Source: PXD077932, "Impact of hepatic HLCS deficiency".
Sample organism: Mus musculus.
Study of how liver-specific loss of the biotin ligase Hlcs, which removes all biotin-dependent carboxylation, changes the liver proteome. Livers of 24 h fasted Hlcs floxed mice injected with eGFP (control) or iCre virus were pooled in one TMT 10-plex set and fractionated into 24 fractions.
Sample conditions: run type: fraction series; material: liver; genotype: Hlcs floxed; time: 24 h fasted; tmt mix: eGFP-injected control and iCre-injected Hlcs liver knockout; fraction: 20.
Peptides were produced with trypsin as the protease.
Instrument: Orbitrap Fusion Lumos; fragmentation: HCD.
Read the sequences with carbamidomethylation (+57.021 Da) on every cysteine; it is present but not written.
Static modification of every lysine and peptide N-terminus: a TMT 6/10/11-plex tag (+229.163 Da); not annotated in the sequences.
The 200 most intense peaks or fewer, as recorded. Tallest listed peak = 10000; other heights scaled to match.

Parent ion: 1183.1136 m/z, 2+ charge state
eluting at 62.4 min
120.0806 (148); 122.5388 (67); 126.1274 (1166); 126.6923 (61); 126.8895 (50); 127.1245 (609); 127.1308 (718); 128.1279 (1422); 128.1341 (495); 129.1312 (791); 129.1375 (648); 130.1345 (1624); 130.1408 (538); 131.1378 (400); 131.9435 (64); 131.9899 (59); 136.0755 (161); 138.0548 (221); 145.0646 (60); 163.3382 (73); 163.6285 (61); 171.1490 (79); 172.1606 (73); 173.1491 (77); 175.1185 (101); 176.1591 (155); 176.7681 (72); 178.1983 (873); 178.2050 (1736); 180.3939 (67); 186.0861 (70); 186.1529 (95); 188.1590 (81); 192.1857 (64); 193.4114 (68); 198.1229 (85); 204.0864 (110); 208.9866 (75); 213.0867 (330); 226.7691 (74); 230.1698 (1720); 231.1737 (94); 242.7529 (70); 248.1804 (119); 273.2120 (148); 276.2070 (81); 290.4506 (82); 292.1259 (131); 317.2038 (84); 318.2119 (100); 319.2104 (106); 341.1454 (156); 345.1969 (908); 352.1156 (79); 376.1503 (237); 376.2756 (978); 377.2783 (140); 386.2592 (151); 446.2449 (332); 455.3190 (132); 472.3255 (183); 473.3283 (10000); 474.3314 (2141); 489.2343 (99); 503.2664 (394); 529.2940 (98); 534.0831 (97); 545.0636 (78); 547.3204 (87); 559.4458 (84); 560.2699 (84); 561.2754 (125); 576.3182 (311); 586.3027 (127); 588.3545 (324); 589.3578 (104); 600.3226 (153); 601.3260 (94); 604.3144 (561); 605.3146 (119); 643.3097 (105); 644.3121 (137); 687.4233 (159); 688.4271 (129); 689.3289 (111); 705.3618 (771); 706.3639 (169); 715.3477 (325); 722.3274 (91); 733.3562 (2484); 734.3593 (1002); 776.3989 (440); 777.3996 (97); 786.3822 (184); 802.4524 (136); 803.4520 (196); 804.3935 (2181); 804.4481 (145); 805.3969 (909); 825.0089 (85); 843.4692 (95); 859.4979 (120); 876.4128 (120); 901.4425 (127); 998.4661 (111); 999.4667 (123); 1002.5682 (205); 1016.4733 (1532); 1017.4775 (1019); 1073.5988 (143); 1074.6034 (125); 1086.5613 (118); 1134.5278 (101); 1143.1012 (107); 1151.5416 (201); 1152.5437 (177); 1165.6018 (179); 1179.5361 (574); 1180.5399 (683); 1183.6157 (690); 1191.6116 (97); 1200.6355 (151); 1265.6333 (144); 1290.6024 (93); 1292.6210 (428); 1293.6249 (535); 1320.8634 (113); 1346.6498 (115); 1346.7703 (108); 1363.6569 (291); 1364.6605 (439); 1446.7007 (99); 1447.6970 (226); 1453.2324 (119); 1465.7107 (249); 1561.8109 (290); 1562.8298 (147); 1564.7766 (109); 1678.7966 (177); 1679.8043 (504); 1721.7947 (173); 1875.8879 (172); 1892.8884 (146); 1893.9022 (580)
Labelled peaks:
ion	m/z
y1	376.2756
y2	473.3283
y3	588.3545
y4	687.4233
y5	802.4524
y7	1002.5682
y8	1073.5988
b1	345.1969
b2	446.2449
b3	503.2664
b4	604.3144
b5	733.3562
b6	804.3935
b7	901.4425
b8	1016.4733
b9	1179.5361
b10	1292.6210
b11	1363.6569
b14	1678.7966
b16	1892.8884
y2-H2O	455.3190
b4-H2O	586.3027
b5-H2O	715.3477
b6-H2O	786.3822
b8-H2O	998.4661
b12-H2O	1446.7007
a1	317.2038
a4	576.3182
a5	705.3618
a6	776.3989
a9	1151.5416
internal PD	213.0867
internal PDY	376.1503
internal PDYL	489.2343
internal PDYLA	560.2699
imm(Y)	136.0755
tag ion	230.1698
tag reporter	126.1274
tag reporter	127.1245
tag reporter	127.1308
tag reporter	128.1279
tag reporter	128.1341
tag reporter	129.1312
tag reporter	129.1375
tag reporter	130.1345
tag reporter	130.1408
tag reporter	131.1378
tag ion iso1	231.1737
y1 iso1	377.2783
y2 iso1	474.3314
y3 iso1	589.3578
b4 iso1	605.3146
y4 iso1	688.4271
a5 iso1	706.3639
b5 iso1	734.3593
a6 iso1	777.3996
b6 iso1	805.3969
b8-H2O iso1	999.4667
b8 iso1	1017.4775
y8 iso1	1074.6034
a9 iso1	1152.5437
b9 iso1	1180.5399
b10 iso1	1293.6249
b11 iso1	1364.6605
ID: N[Deamidated]TGTEAPDYLATVDVDPK - 0.99
Formula: C98[13C]8H167N21[15N]2O37 | Monoisotopic mass: 2364.2102 Da | Mass error: +1.0 ppm | Explained intensity: 77% | Bond coverage: 16 of 17 | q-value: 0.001 | Neutral mass: 2364.213 Da